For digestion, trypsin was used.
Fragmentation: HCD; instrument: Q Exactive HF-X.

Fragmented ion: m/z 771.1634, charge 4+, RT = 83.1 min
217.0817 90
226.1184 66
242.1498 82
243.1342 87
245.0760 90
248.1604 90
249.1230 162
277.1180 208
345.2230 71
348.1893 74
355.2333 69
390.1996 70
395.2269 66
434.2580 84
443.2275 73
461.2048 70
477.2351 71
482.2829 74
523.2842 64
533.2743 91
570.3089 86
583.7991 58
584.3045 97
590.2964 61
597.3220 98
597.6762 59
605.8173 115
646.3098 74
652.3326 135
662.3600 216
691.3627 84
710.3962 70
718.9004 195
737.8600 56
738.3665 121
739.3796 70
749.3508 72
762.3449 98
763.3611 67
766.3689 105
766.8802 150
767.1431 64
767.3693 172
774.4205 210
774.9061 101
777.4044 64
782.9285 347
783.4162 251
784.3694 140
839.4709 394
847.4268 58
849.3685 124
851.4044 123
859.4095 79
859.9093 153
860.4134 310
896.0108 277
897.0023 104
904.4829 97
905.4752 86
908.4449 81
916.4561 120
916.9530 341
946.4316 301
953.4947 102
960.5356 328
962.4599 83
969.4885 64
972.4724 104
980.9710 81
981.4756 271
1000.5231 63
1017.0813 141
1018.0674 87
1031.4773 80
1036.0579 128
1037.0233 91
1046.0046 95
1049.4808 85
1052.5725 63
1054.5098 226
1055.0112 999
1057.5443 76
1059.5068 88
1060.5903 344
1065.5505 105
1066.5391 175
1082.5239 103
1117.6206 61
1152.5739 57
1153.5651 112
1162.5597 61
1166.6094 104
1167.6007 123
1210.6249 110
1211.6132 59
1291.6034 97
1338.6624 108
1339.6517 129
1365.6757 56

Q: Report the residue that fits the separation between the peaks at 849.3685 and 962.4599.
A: The difference is 113.0914, which corresponds to leucine or isoleucine (L/I), residue mass 113.0841.

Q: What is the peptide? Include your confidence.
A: ANKEFGDSLSLEILQIIKESQQQHGLR (99%)

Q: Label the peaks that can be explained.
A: 345.2230 [y3] | 355.2333 [int(ILQ)] | 443.2275 [b4] | 482.2829 [y4] | 590.2964 [b5] | 597.6762 [y15^3] | 605.8173 [y10^2] | 646.3098 [b12^2] | 662.3600 [y11^2] | 710.3962 [b19^3] | 718.9004 [y12^2] | 762.3449 [b7] | 774.4205 [y13-NH3^2] | 782.9285 [y13^2] | 839.4709 [y14^2] | 849.3685 [b8] | 896.0108 [y15^2] | 953.4947 [y8] | 960.5356 [y16^2] | 962.4599 [b9] | 1017.0813 [y17^2] | 1031.4773 [b10-H2O] | 1049.4808 [b10] | 1060.5903 [y18^2] | 1082.5239 [y9] | 1162.5597 [b11] | 1210.6249 [y10] | 1291.6034 [b12]
Probably co-isolated: SIFELWGHGQSPEELYSSLK [z=3] - 348.1893 [b3] | 434.2580 [y4] | 477.2351 [b4] | 597.3220 [y5] | 1065.5505 [y9] | 1152.5739 [y10]